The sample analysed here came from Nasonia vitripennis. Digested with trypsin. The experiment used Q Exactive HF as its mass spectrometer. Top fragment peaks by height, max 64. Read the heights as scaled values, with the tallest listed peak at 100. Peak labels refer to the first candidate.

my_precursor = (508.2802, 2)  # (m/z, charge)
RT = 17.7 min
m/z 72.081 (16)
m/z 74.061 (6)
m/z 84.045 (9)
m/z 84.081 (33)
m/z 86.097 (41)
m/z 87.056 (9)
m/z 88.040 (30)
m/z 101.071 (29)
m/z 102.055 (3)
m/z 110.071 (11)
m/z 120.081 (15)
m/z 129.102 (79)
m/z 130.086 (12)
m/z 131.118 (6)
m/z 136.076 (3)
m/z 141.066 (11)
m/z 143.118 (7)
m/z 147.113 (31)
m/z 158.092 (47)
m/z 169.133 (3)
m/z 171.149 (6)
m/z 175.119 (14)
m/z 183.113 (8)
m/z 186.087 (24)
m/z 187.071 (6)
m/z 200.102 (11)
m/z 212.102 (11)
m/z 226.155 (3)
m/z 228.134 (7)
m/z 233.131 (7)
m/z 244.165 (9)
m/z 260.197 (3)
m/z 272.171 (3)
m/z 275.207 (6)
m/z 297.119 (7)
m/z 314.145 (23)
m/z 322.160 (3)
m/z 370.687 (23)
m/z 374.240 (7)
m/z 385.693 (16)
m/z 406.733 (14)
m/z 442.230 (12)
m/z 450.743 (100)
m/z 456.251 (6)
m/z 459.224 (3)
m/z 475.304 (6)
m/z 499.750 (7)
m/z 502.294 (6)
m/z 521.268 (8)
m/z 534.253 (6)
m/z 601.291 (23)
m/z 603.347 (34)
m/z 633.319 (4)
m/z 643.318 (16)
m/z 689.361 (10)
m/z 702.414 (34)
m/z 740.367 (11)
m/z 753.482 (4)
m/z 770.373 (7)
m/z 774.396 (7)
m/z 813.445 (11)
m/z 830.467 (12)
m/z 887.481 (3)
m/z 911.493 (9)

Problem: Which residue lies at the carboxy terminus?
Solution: Lysine, symbol K.

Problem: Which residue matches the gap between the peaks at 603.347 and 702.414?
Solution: A residue mass of 99.068, that of valine (V), matches the observed gap of 99.067.

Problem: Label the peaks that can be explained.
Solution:
129.102 y1-H2O
158.092 a2
86.097 imm(L/I)
702.414 y6
603.347 y5
84.081 imm(K-NH3)
147.113 y1
101.071 imm(Q)
186.087 b2
314.145 b3
72.081 imm(V)
406.733 y7-H2O++
830.467 y7
130.086 y1-NH3
813.445 y7-NH3
87.056 a1
84.045 imm(Q-NH3)
374.240 y3
297.119 b3-NH3
502.294 y4
74.061 imm(T)
260.197 y2

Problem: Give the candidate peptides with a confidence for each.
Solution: {"NAQVTQNLK": "almost certain, 99%"}

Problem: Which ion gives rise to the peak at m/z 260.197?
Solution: The ion observed at m/z 260.197 is y2. It represents the last 2 residues (LK), charge 1+.

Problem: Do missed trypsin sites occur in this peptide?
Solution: None were missed.